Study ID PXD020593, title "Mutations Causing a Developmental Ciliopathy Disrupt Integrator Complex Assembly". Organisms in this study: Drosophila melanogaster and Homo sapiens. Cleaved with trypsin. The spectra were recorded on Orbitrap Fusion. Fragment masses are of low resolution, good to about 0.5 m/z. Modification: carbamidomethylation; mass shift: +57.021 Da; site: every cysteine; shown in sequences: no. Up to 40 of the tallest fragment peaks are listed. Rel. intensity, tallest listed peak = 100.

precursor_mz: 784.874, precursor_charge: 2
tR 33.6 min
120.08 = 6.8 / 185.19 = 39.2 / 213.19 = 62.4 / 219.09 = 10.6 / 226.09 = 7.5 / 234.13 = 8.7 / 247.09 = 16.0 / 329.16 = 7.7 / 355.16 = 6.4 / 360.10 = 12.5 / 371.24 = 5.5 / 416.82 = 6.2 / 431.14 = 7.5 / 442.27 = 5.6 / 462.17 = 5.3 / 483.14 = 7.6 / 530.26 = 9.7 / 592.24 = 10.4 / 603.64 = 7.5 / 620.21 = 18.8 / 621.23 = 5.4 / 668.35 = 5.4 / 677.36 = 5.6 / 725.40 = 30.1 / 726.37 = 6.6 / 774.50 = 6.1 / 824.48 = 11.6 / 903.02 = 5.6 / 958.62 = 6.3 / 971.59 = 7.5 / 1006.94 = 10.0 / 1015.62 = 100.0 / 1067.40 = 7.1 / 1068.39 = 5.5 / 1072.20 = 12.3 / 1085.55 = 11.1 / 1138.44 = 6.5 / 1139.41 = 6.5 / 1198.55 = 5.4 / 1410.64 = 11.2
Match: DMLAAWQQYIDSK
Estimated confidence: 90%
Could also be: nothing close
Calculated mass: 1567.7341 Da | Backbone bonds with an ion: 6 of 12 | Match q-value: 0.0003 | Measured neutral mass: 1567.733 Da
Peaks accounted for:
219.09 a(2)
234.13 y(2)
247.09 b(2)
360.10 b(3)
431.14 b(4)
462.17 y(4)
1067.40 y(8)
1068.39 y(8)+i
1138.44 y(9)